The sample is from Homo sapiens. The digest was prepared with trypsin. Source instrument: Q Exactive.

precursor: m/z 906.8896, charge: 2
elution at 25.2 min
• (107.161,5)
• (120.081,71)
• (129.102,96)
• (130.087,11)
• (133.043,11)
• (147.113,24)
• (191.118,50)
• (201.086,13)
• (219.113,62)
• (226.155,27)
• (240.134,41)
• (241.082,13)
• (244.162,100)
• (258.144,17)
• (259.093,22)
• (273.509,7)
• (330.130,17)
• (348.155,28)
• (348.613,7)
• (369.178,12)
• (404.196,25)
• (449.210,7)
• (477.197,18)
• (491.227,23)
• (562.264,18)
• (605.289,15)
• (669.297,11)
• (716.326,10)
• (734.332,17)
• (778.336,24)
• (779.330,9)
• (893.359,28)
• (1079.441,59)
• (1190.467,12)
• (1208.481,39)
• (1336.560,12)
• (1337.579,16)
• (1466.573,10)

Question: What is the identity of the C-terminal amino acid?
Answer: K, lysine.

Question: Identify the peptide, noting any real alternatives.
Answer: FAEEKEWDSEASC(cam)PK, probability 0.99

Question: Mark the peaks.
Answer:
F immonium	120.081
y1-18	129.102
y1-17	130.087
C(cam) immonium	133.043
y1	147.113
a2	191.118
int(AE)	201.086
b2	219.113
y2-18	226.155
int(EK-18)	240.134
int(EE-18)	241.082
y2	244.162
int(EK)	258.144
int(EE)	259.093
int(AEE)	330.130
b3	348.155
y3	404.196
b4	477.197
y4	491.227
y5	562.264
b5	605.289
b6-18	716.326
b6	734.332
y7	778.336
y8	893.359
y9	1079.441
y10-18	1190.467
y10	1208.481
y11	1336.560

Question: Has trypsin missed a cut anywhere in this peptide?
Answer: Uncut after K5; total 1.

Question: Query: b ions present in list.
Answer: b2, b3, b4, b5 and b6.

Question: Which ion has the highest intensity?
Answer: The identity of the m/z 244.162 peak is y2: the last 2 residues (PK), charge 1+.